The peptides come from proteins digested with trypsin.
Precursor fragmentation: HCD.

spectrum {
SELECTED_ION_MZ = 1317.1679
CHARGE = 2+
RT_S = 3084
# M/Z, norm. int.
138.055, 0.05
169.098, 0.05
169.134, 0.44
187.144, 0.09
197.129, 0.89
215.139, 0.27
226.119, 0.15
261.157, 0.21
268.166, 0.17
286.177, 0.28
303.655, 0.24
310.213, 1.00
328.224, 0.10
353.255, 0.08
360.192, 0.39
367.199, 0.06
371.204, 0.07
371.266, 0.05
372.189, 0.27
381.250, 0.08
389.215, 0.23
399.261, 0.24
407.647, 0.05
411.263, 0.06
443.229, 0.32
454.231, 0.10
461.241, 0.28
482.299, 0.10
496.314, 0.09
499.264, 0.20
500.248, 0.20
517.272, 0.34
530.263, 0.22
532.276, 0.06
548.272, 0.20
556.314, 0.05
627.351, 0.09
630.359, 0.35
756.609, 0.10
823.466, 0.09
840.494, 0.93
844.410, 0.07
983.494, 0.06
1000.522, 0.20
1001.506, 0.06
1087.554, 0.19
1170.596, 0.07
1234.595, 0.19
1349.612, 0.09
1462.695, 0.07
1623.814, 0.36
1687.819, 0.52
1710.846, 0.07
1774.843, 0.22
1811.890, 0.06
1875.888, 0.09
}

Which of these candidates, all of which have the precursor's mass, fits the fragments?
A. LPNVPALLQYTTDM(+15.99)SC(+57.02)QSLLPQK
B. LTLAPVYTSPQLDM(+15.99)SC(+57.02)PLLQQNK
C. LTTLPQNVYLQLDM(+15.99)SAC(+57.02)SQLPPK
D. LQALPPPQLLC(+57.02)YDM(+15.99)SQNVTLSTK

B; LTLAPVYTSPQLDM(+15.99)SC(+57.02)PLLQQNK.

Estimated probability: 99%
Fragment annotation:
261.157  y2
389.215  y3
517.272  y4
630.359  y5
840.494  y7
1000.522  y8
1087.554  y9
1234.595  y10
1349.612  y11
1462.695  y12
1687.819  y14
844.410  y14++
1774.843  y15
1875.888  y16
215.139  b2
328.224  b3
399.261  b4
496.314  b5
371.204  y3-H2O
372.189  y3-NH3
499.264  y4-H2O
500.248  y4-NH3
823.466  y7-NH3
983.494  y8-NH3
1170.596  y10-CH4SO
1623.814  y14-CH4SO
1710.846  y15-CH4SO
1811.890  y16-CH4SO
197.129  b2-H2O
310.213  b3-H2O
381.250  b4-H2O
187.144  a2
371.266  a4
169.098  internal-AP
226.119  internal-PQ
268.166  internal-APV
286.177  internal-TLA
360.192  internal-PVY
454.231  internal-PQLD
461.241  internal-PVYT
548.272  internal-PVYTS